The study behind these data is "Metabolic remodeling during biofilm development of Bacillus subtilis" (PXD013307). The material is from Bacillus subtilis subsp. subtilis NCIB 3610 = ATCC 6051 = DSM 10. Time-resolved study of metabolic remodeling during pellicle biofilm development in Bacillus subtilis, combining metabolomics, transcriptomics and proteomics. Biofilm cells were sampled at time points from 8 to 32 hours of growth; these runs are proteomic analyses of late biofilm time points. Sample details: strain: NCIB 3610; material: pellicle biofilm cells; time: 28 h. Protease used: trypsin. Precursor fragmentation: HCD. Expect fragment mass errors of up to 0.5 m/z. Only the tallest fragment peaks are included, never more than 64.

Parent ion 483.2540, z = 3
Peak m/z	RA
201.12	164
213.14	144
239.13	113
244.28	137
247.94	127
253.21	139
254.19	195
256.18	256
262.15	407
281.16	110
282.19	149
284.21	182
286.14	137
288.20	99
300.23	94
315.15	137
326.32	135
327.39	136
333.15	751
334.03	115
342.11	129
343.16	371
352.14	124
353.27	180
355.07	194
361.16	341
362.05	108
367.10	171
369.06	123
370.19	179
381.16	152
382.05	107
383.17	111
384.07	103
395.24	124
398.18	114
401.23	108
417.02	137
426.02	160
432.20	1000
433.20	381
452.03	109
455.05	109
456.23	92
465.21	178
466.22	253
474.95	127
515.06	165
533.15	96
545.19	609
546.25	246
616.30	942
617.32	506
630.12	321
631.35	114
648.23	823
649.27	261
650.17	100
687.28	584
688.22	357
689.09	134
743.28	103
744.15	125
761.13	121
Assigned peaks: {"y2 +DK": 262.15, "y3 +A": 333.15, "y5 +LV": 545.19, "y6 +A": 616.30, "y7 +A": 687.28, "b3 +C(+57.02)SI": 361.16, "b5 +AT": 533.15, "b6 +D": 648.23, "b7 2+ +I": 381.16, "y3-H2O": 315.15, "b3-H2O": 343.16, "y4 or b4": 432.20, "b3 isotope": 362.05, "y5 isotope": 546.25, "y6 isotope": 617.32, "b6 isotope": 649.27}
Sequence: C(+57.02)SIATDIAALVADK, about even, 50%; or C(+57.02)SIATDIAAIVADK, about even, 50%
These differ only by I and L, which have the same mass.